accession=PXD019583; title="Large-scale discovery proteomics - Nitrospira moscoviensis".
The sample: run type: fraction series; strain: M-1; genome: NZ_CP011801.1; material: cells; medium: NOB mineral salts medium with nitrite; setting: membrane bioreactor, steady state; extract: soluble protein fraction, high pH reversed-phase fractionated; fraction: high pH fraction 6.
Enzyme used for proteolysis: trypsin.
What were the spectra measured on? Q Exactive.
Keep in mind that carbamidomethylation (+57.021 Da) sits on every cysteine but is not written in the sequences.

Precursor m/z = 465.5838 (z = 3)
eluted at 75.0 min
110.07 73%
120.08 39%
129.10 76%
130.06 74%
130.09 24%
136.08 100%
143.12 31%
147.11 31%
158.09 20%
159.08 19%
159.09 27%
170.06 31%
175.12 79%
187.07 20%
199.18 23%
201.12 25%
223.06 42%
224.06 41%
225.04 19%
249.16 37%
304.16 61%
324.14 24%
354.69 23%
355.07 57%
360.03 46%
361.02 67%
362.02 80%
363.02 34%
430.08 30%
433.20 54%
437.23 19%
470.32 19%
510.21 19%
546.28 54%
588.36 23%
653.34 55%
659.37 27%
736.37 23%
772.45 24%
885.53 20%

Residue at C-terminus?
The residue is arginine (R).

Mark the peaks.
y1 +R at 175.12 | y2 +E at 304.16 | y3 +E at 433.20 | y4 +L at 546.28 | y5 +L at 659.37 | y6 +I at 772.45 | y7 +L at 885.53 | b2 +AD at 187.07 | b4 +WH at 510.21 | b6 +LI at 736.37 | y1-NH3 at 158.09 | y10-H2O++ at 653.34 | a2 at 159.08 | WHL internal at 437.23 | immonium H at 110.07 | immonium W at 159.09

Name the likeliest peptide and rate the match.
- ADWHLILLEER [high, 99%]

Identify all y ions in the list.
y1, y2, y3, y4, y5, y6 and y7.